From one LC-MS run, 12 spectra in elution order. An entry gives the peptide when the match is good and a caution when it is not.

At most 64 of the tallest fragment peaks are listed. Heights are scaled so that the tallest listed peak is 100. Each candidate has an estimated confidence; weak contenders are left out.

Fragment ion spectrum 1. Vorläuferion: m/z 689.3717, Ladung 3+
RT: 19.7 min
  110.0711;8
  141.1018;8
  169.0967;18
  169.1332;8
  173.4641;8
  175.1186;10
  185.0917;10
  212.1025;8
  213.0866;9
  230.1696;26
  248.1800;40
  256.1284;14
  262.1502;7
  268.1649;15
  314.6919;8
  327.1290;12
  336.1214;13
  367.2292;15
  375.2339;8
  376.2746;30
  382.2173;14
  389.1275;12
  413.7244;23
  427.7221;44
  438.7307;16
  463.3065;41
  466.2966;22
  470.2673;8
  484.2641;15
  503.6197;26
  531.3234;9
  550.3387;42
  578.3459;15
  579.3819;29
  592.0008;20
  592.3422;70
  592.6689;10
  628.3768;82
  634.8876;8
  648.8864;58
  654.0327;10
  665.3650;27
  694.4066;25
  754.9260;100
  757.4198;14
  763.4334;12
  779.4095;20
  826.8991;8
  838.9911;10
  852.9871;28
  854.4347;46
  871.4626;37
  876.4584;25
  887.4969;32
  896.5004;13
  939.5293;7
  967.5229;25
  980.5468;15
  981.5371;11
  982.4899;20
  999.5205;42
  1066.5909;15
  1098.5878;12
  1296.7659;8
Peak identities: 175.1186: y1, 262.1502: y2, 375.2339: y3, 531.3234: y5, 628.3768: y6, 314.6919: y6++, 757.4198: y7, 871.4626: y8, 999.5205: y9, 1098.5878: y10, 367.2292: b1, 466.2966: b2, 579.3819: b3, 694.4066: b4, 854.4347: b5, 427.7221: b5++, 967.5229: b6, 484.2641: b6++, 1066.5909: b7, 982.4899: y9-NH3, 939.5293: a6, 110.0711: imm H, 230.1696: tag ion
Match: [TMT6plex]-HVLN[Deamidated]C[Carbamidomethyl]LVQNEPGVLSR via the M+1 peak (90%)
Mods: a TMT 6/10/11-plex tag on the N-terminus, deamidation on N4 and carbamidomethylation on C5
Theoretical neutral mass: 2064.0989 Da
Neutral mass: 2065.093 Da (M+1 peak)
Order taken from the database: G12-V13

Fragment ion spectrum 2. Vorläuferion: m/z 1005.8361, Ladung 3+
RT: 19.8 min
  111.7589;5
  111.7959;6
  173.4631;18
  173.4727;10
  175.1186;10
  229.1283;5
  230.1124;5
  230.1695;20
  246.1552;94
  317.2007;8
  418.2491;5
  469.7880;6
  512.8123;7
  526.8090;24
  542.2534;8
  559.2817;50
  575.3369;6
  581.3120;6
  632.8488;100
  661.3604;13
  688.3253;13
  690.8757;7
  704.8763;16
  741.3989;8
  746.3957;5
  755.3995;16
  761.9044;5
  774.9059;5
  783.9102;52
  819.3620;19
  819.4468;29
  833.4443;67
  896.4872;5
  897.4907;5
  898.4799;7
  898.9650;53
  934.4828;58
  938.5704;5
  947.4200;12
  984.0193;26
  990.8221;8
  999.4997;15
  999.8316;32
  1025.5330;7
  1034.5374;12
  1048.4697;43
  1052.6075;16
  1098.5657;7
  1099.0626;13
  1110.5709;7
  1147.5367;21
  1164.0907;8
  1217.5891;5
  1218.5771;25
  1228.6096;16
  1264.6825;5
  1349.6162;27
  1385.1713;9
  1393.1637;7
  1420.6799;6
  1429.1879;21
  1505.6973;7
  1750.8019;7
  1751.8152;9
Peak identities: 175.1186: y1, 246.1552: y2, 559.2817: y5, 688.3253: y6, 819.3620: y7, 947.4200: y8, 1048.4697: y9, 1147.5367: y10, 1218.5771: y11, 1349.6162: y12, 1505.6973: y14, 1750.8019: y17, 1217.5891: y21++, 317.2007: b1, 418.2491: b2, 581.3120: b3, 938.5704: b4, 469.7880: b4++, 1052.6075: b5, 526.8090: b5++, 575.3369: b6++, 1264.6825: b7, 632.8488: b7++, 661.3604: b8++, 704.8763: b9++, 755.3995: b10++, 783.9102: b11++, 833.4443: b12++, 898.9650: b13++, 934.4828: b14++, 984.0193: b15++, 1034.5374: b16++, 1098.5657: b17++, 1164.0907: b18++, 1228.6096: b19++, 1385.1713: b22++, 1420.6799: b23++, 229.1283: y2-NH3, 542.2534: y5-NH3, 746.3957: b10-H2O++, 774.9059: b11-H2O++, 1025.5330: b16-H2O++, 999.4997: parent-H2O+++, 999.8316: parent-NH3+++, 230.1124: int. TQ, 230.1695: tag ion, 1099.0626: b17++ M+1, 1751.8152: y17 M+1
Match: [TMT6plex]-STYK[TMT6plex]NPDGSTGVMAVTQMEPTDAR via the M+1 peak (99%)
Mods: a TMT 6/10/11-plex tag on the N-terminus and a TMT 6/10/11-plex tag on K4
Theoretical neutral mass: 3013.4891 Da
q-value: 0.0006
Neutral mass: 3014.486 Da (M+1 peak)
Order taken from the database: P20-D22

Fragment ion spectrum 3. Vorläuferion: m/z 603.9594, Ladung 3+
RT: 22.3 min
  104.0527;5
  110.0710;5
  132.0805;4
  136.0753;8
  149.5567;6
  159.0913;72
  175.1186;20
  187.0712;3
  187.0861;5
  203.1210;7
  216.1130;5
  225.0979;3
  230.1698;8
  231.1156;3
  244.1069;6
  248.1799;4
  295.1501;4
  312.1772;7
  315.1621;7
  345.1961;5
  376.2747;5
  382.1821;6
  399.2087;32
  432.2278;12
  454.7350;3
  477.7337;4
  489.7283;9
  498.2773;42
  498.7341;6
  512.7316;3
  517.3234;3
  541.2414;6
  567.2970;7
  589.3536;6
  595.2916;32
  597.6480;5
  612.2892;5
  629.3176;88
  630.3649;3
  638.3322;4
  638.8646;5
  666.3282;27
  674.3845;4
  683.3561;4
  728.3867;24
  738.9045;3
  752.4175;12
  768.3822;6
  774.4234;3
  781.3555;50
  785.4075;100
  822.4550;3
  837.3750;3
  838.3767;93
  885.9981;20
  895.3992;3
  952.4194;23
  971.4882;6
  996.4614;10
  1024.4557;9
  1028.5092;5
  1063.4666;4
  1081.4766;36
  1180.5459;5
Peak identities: 175.1186: y1, 312.1772: y2, 399.2087: y3, 498.2773: y4, 629.3176: y5, 315.1621: y5++, 728.3867: y6, 785.4075: y7, 971.4882: y8, 1028.5092: y9, 345.1961: b1, 432.2278: b2, 595.2916: b3, 666.3282: b4, 781.3555: b5, 838.3767: b6, 1024.4557: b7, 1081.4766: b8, 1180.5459: b9, 295.1501: y2-NH3, 382.1821: y3-NH3, 612.2892: y5-NH3, 768.3822: y7-NH3, 477.7337: y8-NH3++, 1063.4666: b8-H2O, 567.2970: a3, 638.3322: a4, 996.4614: a7, 187.0712: int. AD, 203.1210: int. VM-CO, 216.1130: int. GW-CO, 225.0979: int. SH, 231.1156: int. VM, 244.1069: int. GW, 104.0527: imm M, 110.0710: imm H, 136.0753: imm Y, 159.0913: imm W, 230.1698: tag ion
Match: [TMT6plex]-DSYADGWGVMVSHR via the M+1 peak (99%)
Mods: a TMT 6/10/11-plex tag on the N-terminus
Theoretical neutral mass: 1807.8515 Da
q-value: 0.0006
Neutral mass: 1808.856 Da (M+1 peak)
Order taken from the database: none

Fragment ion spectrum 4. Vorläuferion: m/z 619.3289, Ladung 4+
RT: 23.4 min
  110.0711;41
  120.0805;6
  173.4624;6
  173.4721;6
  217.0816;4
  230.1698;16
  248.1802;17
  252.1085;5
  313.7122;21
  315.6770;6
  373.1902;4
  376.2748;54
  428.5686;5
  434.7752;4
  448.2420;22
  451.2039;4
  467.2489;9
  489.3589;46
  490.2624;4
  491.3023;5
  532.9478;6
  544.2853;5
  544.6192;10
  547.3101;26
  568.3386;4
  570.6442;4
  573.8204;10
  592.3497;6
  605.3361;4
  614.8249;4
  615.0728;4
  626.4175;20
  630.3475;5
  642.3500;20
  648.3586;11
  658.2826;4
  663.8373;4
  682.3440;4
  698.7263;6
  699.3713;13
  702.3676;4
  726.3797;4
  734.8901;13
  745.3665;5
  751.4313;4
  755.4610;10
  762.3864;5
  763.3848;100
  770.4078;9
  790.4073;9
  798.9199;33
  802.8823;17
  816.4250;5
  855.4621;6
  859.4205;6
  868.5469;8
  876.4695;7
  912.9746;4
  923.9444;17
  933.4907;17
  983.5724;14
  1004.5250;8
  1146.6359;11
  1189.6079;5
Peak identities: 376.2748: y1, 489.3589: y2, 626.4175: y3, 313.7122: y3++, 755.4610: y4, 868.5469: y5, 434.7752: y5++, 983.5724: y6, 1146.6359: y7, 573.8204: y7++, 642.3500: y8++, 428.5686: y8+++, 699.3713: y9++, 734.8901: y10++, 490.2624: y10+++, 770.4078: y11++, 798.9199: y12++, 532.9478: y12+++, 855.4621: y13++, 570.6442: y13+++, 912.9746: y14++, 448.2420: b2, 547.3101: b3, 648.3586: b4, 763.3848: b5, 876.4695: b6, 933.4907: b7, 1004.5250: b8, 1189.6079: b10, 663.8373: b11++, 745.3665: b12++, 802.8823: b13++, 859.4205: b14++, 923.9444: b15++, 726.3797: y10-NH3++, 790.4073: y12-NH3++, 630.3475: b4-H2O, 217.0816: int. TD, 252.1085: int. NH, 110.0711: imm H, 230.1698: tag ion
Match: [TMT6plex]-SMVTDLGAANHYDLEHLK[TMT6plex] via the M+2 peak (99%)
Mods: a TMT 6/10/11-plex tag on the N-terminus and a TMT 6/10/11-plex tag on K18
Theoretical neutral mass: 2471.2884 Da
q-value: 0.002
Neutral mass: 2473.286 Da (M+2 peak)
Order taken from the database: S1-M2

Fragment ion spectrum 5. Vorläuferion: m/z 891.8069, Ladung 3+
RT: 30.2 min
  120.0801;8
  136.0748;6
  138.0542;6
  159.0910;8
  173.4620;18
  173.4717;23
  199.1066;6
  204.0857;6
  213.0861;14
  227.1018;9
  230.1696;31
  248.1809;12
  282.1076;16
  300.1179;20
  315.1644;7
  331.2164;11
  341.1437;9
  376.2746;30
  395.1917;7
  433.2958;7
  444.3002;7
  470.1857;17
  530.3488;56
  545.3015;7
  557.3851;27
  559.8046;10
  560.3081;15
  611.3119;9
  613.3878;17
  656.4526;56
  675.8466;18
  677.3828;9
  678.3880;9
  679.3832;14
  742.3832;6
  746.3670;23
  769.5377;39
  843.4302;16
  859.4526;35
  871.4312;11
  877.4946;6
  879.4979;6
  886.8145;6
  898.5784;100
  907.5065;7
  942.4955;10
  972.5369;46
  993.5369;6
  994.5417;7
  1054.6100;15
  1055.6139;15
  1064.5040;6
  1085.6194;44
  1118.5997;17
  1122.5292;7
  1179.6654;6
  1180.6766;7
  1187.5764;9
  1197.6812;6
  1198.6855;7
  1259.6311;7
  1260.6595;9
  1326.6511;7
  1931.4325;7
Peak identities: 376.2746: y1, 433.2958: y2, 530.3488: y3, 677.3828: y4, 877.4946: y6, 1118.5997: y9, 559.8046: y9++, 560.3081: b3, 746.3670: b5, 859.4526: b6, 972.5369: b7, 1085.6194: b8, 613.3878: y4-CH4SO, 1054.6100: y9-CH4SO, 341.1437: int. PEN, 470.1857: int. PENE, 230.1696: tag ion, 678.3880: y4 M+1, 1055.6139: y9-CH4SO M+1
Match: [TMT6plex]-C[Carbamidomethyl]GLGELLLPENEPGSSIM[Oxidation]PGK[TMT6plex] via the M+1 peak (98%)
Mods: a TMT 6/10/11-plex tag on the N-terminus, carbamidomethylation on C1, oxidation on M18 and a TMT 6/10/11-plex tag on K21
Theoretical neutral mass: 2671.3967 Da
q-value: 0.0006
Neutral mass: 2672.399 Da (M+1 peak)
Order taken from the database: C1-L3, G4-E5, P9-E12, P13-S15, S16-I17

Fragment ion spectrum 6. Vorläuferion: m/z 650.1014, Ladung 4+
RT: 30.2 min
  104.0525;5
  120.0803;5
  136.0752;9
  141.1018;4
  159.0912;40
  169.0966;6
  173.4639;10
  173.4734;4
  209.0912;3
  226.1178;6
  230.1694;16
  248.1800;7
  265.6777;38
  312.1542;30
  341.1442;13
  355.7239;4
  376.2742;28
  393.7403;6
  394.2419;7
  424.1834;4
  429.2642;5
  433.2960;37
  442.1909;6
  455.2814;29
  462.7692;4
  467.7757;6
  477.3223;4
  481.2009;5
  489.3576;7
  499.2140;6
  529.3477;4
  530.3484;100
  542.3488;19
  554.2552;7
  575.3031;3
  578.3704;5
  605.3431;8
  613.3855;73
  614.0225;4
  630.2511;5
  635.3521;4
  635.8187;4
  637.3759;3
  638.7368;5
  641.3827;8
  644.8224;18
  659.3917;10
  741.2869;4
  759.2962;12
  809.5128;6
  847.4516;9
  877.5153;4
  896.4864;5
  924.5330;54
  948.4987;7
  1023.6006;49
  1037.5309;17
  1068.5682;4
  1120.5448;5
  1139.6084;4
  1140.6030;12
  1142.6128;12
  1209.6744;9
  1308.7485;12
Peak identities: 376.2742: y1, 433.2960: y2, 530.3484: y3, 265.6777: y3++, 659.3917: y4, 847.4516: y6, 948.4987: y7, 1120.5448: y9, 644.8224: y11++, 429.2642: b3, 542.3488: b4, 613.3855: b5, 809.5128: b7, 924.5330: b8, 1023.6006: b9, 1209.6744: b10, 1308.7485: b11, 641.3827: y4-H2O, 635.8187: y11-H2O++, 141.1018: int. AP-CO, 169.0966: int. AP, 226.1178: int. PAG, 312.1542: int. PVD, 341.1442: int. PAGN[Deamidated], 442.1909: int. PAGN[Deamidated]T, 499.2140: int. PAGN[Deamidated]TG, 104.0525: imm M, 159.0912: imm W, 230.1694: tag ion
Match: [TMT6plex]-AGAIAPVDVWVPAGN[Deamidated]TGMEPGK[TMT6plex] via the M+1 peak (90%)
Mods: a TMT 6/10/11-plex tag on the N-terminus, deamidation on N15 and a TMT 6/10/11-plex tag on K22
Theoretical neutral mass: 2595.3773 Da
Neutral mass: 2596.376 Da (M+1 peak)
Order taken from the database: A1-A3, P6-V7, P12-A13, G14-N15, G17-M18

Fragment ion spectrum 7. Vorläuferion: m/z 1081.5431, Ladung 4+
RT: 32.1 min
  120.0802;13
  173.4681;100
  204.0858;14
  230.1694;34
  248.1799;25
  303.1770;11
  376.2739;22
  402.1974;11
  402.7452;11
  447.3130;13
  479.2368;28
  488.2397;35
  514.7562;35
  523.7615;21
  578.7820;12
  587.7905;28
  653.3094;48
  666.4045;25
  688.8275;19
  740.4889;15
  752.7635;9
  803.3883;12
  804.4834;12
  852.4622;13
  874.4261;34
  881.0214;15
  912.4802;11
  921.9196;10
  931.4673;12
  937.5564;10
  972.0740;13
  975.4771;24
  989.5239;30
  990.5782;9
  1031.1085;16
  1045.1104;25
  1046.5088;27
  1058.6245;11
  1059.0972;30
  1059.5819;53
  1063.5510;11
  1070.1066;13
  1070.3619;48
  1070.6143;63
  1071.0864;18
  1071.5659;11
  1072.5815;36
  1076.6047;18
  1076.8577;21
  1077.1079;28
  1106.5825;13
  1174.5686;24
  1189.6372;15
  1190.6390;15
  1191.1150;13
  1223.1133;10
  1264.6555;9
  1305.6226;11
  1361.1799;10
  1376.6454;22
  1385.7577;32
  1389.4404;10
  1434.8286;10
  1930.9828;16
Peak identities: 303.1770: y3, 666.4045: y6, 852.4622: y8, 989.5239: y9, 1189.6372: y11, 1385.7577: y13, 1223.1133: y23++, 803.3883: b5, 874.4261: b6, 975.4771: b7, 1046.5088: b8, 1174.5686: b9, 1376.6454: b11, 1071.5659: y10-NH3, 1191.1150: y23-CH4SO++, 120.0802: imm F, 230.1694: tag ion, 1190.6390: y11 M+1
Match: [TMT6plex]-VAC[Carbamidomethyl]QDATAQMAILQFM[Oxidation]SAGLDQVQNPVTVHADHLIAGR via the M+1 peak (40%) / [TMT6plex]-VAC[Carbamidomethyl]QDATAQMAILQFM[Oxidation]SAGLDQVQN[Deamidated]PVTVHADHLIAGR (25%) / [TMT6plex]-VAC[Carbamidomethyl]QDATAQMAILQ[Deamidated]FM[Oxidation]SAGLDQVQNPVTVHADHLIAGR (15%) / [TMT6plex]-VAC[Carbamidomethyl]QDATAQMAILQFM[Oxidation]SAGLDQ[Deamidated]VQNPVTVHADHLIAGR (5%)
Deamidation and a 13C precursor both add about 1 Da.
Neutral mass: 4322.143 Da (M+1 peak)

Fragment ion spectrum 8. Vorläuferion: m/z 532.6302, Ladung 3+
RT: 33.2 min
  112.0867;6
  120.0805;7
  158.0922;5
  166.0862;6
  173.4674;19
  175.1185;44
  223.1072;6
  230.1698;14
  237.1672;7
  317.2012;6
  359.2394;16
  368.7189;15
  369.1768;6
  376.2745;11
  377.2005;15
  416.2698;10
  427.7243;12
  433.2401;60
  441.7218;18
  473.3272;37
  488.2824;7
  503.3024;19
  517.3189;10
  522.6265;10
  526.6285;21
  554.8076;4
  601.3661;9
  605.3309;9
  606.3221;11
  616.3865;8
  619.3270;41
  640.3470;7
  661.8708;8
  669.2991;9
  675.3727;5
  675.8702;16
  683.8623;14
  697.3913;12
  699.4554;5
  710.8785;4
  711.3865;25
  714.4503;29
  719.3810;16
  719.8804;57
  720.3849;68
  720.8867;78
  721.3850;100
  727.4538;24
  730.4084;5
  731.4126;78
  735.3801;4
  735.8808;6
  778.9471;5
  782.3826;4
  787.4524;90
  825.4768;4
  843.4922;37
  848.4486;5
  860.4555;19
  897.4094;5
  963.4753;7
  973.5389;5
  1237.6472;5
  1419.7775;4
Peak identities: 175.1185: y1, 359.2394: y3, 488.2824: y4, 601.3661: y5, 714.4503: y6, 433.2401: y7++, 640.3470: y11++, 317.2012: b1, 416.2698: b2, 503.3024: b3, 616.3865: b4, 731.4126: b5, 1237.6472: b9, 158.0922: y1-NH3, 848.4486: y7-NH3, 963.4753: y8-NH3, 526.6285: parent-H2O+++, 112.0867: imm R-NH3, 230.1698: tag ion
Match: [TMT6plex]-SVSLDEIIEIAR, carrying a sodium ion in place of a proton (+21.982 Da) at an undetermined site (90%)
Neutral mass: 1594.869 Da

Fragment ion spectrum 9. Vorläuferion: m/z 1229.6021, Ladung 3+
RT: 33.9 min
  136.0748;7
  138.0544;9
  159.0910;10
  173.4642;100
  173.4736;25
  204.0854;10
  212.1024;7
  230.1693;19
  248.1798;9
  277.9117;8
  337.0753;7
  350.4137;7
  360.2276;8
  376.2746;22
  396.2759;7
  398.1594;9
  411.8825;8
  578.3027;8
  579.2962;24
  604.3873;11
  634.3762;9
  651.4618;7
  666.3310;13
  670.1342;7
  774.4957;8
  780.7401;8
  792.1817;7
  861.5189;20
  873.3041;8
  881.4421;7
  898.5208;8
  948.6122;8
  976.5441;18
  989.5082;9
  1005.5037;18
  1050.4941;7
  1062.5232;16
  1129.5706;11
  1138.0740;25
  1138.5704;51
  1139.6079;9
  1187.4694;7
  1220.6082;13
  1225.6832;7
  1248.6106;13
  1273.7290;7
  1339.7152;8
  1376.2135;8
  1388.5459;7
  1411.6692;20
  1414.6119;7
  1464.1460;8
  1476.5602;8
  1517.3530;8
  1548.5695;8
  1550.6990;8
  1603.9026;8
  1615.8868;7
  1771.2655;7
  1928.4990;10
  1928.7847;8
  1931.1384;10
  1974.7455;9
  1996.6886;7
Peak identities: 376.2746: y1, 604.3873: y3, 774.4957: y5, 861.5189: y6, 976.5441: y7, 1139.6079: y8, 1339.7152: y10, 1138.0740: y19++, 579.2962: b3, 666.3310: b4, 1005.5037: b7, 1062.5232: b8, 1248.6106: b9, 1411.6692: b10, 1129.5706: y19-NH3++, 1220.6082: a9, 136.0748: imm Y, 159.0910: imm W, 230.1693: tag ion, 1138.5704: y19++ M+1
Match: [TMT6plex]-SFDSPLEGWYPPGHGDVFESLYN[Deamidated]SGILDK[TMT6plex] via the M+1 peak (90%)
Mods: a TMT 6/10/11-plex tag on the N-terminus, deamidation on N23 and a TMT 6/10/11-plex tag on K29
Theoretical neutral mass: 3684.8030 Da
Neutral mass: 3685.784 Da (M+1 peak)
Order taken from the database: S1-D3, P5-E7, P11-E19, S20-L21, G25-I26, L27-D28

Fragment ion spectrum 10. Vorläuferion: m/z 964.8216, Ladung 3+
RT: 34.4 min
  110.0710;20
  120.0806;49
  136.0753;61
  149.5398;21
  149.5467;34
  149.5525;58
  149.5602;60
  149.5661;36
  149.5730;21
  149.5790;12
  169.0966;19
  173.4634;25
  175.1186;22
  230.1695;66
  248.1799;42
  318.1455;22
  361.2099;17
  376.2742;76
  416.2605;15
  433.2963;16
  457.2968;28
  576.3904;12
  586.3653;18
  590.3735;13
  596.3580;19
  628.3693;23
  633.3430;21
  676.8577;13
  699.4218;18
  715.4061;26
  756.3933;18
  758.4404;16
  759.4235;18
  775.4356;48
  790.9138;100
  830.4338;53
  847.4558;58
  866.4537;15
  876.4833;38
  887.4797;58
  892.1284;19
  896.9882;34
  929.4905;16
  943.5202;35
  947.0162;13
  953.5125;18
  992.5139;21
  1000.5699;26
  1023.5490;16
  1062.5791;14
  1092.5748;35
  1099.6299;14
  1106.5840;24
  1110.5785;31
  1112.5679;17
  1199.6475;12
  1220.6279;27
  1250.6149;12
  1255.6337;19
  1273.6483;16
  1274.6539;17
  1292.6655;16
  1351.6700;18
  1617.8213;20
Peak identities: 175.1186: y1, 416.2605: y3, 586.3653: y5, 715.4061: y6, 830.4338: y7, 943.5202: y8, 1106.5840: y9, 1220.6279: y10, 1617.8213: y14, 361.2099: b1, 628.3693: b4, 775.4356: b5, 876.4833: b6, 1023.5490: b7, 1110.5785: b8, 1273.6483: b9, 1092.5748: b8-H2O, 1255.6337: b9-H2O, 120.0806: imm F, 136.0753: imm Y, 230.1695: tag ion, 1274.6539: b9 M+1
Match: [TMT6plex]-MPLGFTFSYPATQNYIDEGILQR via the M+2 peak (90%) / [TMT6plex]-MPLGFTFSYPATQ[Deamidated]NYIDEGILQR via the M+1 peak (5%)
Deamidation and a 13C precursor both add about 1 Da.
Mods: a TMT 6/10/11-plex tag on the N-terminus
Theoretical neutral mass: 2889.4574 Da
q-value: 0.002
Neutral mass: 2891.443 Da (M+2 peak)
Order taken from the database: P2-G4, P10-Q13, G19-I20, L21-Q22

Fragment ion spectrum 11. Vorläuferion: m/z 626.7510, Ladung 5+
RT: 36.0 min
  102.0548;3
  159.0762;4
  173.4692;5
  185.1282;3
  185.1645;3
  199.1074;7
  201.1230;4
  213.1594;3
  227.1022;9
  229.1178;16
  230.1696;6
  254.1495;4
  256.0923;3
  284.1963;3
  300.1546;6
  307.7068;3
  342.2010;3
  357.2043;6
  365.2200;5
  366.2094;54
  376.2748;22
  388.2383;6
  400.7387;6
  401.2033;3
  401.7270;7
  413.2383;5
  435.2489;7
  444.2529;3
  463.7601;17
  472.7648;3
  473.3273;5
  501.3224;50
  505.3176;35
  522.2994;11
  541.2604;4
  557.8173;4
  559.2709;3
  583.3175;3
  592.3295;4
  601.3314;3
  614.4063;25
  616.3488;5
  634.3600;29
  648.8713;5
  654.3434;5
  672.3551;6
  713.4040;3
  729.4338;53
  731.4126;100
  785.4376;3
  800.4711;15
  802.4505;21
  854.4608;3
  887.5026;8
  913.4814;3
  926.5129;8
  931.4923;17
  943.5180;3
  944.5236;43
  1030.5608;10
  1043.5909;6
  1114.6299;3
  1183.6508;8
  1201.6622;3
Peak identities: 376.2748: y1, 505.3176: y2, 634.3600: y3, 731.4126: y4, 366.2094: y4++, 802.4505: y5, 401.7270: y5++, 931.4923: y6, 1030.5608: y7, 388.2383: b2, 501.3224: b3, 614.4063: b4, 729.4338: b5, 800.4711: b6, 887.5026: b7, 944.5236: b8, 1043.5909: b9, 1114.6299: b10, 1201.6622: b11, 616.3488: y3-H2O, 713.4040: y4-H2O, 357.2043: y4-H2O++, 913.4814: y6-H2O, 648.8713: y10-NH3++, 926.5129: b8-H2O, 1183.6508: b11-H2O, 473.3273: a3, 159.0762: int. AS, 185.1282: int. AI, 185.1645: int. IV-CO, 199.1074: int. PE-CO, 201.1230: int. SL, 213.1594: int. IV, 227.1022: int. PE, 229.1178: int. ID, 284.1963: int. GLI, 300.1546: int. IDA, 342.2010: int. LID, 401.2033: int. TEVA, 413.2383: int. LIDA, 102.0548: imm E, 230.1696: tag ion
Match: [TMT6plex]-TGLIDASGVASLLGTTEVAIVEAPEEK[TMT6plex] via the M+1 peak (99%)
Mods: a TMT 6/10/11-plex tag on the N-terminus and a TMT 6/10/11-plex tag on K27
Theoretical neutral mass: 3127.7270 Da
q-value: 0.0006
Neutral mass: 3128.719 Da (M+1 peak)
Order taken from the database: T1-G2, L12-I20

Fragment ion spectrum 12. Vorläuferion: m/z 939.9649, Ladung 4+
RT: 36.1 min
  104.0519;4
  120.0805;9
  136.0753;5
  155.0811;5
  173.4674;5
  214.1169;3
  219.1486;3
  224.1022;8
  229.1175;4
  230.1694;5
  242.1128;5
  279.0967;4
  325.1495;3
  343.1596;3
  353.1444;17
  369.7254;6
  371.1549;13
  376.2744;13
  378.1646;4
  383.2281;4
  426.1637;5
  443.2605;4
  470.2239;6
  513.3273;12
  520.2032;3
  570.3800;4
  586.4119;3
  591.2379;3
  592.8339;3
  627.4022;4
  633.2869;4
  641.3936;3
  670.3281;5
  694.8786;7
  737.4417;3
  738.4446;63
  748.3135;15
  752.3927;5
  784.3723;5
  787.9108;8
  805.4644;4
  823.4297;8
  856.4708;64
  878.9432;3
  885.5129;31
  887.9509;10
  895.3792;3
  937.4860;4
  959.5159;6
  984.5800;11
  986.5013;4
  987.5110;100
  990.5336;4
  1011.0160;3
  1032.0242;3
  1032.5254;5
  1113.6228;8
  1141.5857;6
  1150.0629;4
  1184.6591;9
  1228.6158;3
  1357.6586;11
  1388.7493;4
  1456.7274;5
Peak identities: 376.2744: y1, 641.3936: y3, 738.4446: y4, 369.7254: y4++, 885.5129: y5, 443.2605: y5++, 984.5800: y6, 1113.6228: y7, 1184.6591: y8, 592.8339: y8++, 1388.7493: y10, 694.8786: y10++, 752.3927: y11++, 787.9108: y12++, 823.4297: y13++, 887.9509: y14++, 937.4860: y15++, 1011.0160: y16++, 1150.0629: y18++, 570.3800: b4, 627.4022: b5, 856.4708: b8, 987.5110: b9, 1141.5857: b11, 1228.6158: b12, 1357.6586: b13, 1456.7274: b14, 878.9432: y14-H2O++, 959.5159: a9, 155.0811: int. PG, 224.1022: int. PGS-H2O, 229.1175: int. EV, 242.1128: int. PGS, 279.0967: int. YD, 371.1549: int. PGSE, 378.1646: int. VYD, 426.1637: int. YDF, 470.2239: int. PGSEV, 633.2869: int. PGSEVY, 104.0519: imm M, 120.0805: imm F, 136.0753: imm Y, 230.1694: tag ion
Match: [TMT6plex]-LGLGGGGDMPGSEVYDFVEAADGFAEVFPQHK[TMT6plex] via the M+2 peak (99%)
Mods: a TMT 6/10/11-plex tag on the N-terminus and a TMT 6/10/11-plex tag on K32
Theoretical neutral mass: 3753.8391 Da
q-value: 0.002
Neutral mass: 3755.830 Da (M+2 peak)
Order taken from the database: L1-G4, G6-D8, P10-G11, Y15-D16, G23-F24, Q30-H31

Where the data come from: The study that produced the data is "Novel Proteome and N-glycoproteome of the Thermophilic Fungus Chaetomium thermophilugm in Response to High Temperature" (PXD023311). The biological material was derived from Thermochaetoides thermophila. The study asks how the thermophilic fungus Chaetomium thermophilum adapts to high temperature. Mycelia grown for 3 days at the minimum, optimum and maximum growth temperatures (30, 50 and 55 °C) were compared by TMT-labelled quantitative proteomics and HILIC-enriched N-glycoproteomics. Sample conditions: strain: CGMCC 3.17990; material: mycelium; medium: CCM medium; time: 3 days growth; temperature: 30, 50 and 55 °C mixed in one TMT set; fraction: 18. Digested with trypsin. Fragmentation: HCD; instrument: Q Exactive Plus.